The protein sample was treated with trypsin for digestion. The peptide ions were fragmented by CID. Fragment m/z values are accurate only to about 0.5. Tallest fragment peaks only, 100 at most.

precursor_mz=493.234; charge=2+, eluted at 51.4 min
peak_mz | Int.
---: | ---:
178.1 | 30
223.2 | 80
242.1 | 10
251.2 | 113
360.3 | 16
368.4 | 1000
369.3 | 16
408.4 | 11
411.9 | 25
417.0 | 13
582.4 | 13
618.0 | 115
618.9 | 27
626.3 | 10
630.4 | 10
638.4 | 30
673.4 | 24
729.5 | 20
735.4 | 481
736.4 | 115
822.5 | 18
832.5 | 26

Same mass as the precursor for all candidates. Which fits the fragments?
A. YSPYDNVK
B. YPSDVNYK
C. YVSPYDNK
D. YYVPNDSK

A - YSPYDNVK.

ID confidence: 0.98
Ion assignments:
368.4,y6²⁺
735.4,y6
736.4,y6 13C
251.2,b2
223.2,a2
638.4,y5
411.9,y7²⁺
360.3,y3
626.3,b5